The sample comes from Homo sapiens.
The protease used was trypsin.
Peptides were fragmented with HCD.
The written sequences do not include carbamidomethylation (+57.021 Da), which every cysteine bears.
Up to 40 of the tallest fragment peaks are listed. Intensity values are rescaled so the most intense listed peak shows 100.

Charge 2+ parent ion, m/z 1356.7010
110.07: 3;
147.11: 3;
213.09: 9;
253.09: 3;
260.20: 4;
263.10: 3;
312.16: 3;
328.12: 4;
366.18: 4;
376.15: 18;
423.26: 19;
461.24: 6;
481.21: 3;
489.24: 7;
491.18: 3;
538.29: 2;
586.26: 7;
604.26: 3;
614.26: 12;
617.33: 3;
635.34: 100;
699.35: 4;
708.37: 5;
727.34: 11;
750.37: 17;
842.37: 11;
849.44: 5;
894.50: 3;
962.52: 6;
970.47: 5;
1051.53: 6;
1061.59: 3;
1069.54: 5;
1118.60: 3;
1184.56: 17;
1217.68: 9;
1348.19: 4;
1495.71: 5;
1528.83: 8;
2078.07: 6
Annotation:
147.11 y1
260.20 y2
423.26 y3
538.29 y4
635.34 y5
750.37 y6
849.44 y7
962.52 y8
1061.59 y9
1217.68 y11
1528.83 y14
1118.60 y20++
263.10 b2
614.26 b5
727.34 b6
842.37 b7
970.47 b8
1069.54 b9
1184.56 b10
1495.71 b13
2078.07 b19
617.33 y5-H2O
1051.53 b9-H2O
586.26 a5
699.35 a6
1348.19 precursor-NH3++
213.09 internal-DP
253.09 internal-DH
312.16 internal-VDP
328.12 internal-DPD
366.18 internal-DHL
376.15 internal-PDY
481.21 internal-DHLD
489.24 internal-PDYL
491.18 internal-DPDY
110.07 imm H
Top candidate: DFVDHLDKVDPVDGVVLVDPDYLK (99%)
PTMs: none
Molecular formula: C124H190N28O40
Mass error: +6.6 ppm
Order taken from the database: D1-F2, V3-D4, P11-D13, G14-V15